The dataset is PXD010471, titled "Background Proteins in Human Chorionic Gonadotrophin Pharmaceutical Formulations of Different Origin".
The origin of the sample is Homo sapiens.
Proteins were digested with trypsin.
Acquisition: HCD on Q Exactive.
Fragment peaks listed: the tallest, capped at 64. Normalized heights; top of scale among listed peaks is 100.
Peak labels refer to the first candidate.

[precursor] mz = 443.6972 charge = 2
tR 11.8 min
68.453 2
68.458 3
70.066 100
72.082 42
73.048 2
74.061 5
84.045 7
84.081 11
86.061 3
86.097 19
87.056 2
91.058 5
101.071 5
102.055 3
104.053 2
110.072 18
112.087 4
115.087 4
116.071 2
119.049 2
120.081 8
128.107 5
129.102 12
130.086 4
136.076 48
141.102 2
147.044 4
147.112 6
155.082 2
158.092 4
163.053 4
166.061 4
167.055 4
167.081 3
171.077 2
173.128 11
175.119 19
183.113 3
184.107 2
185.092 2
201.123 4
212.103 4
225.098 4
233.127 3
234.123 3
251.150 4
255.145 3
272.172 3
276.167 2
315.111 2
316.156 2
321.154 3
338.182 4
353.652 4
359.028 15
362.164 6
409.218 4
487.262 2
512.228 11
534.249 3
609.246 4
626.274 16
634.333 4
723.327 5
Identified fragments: 70.066 [P immonium], 87.056 [N immonium], 112.087 [R-NH3 immonium], 136.076 [Y immonium], 158.092 [y1-NH3], 175.119 [y1], 184.107 [internal PN-CO], 212.103 [internal PN], 233.127 [a2], 315.111 [internal PNC], 321.154 [y2-NH3], 338.182 [y2], 353.652 [y6-NH3++], 362.164 [y6++], 409.218 [y3], 512.228 [y4], 609.246 [y5-NH3], 626.274 [y5], 723.327 [y6]
Candidate peptides:
* YPNCAYR (prob. 99%)
Molecular formula: C39H55N11O11S; Theoretical neutral mass: 885.3803 Da; Error: -0.5 ppm; Share of listed intensity explained: 49%; Bond coverage: 6 of 6; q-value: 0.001; Measured neutral mass: 885.380 Da; Order not fixed by the main ion series: none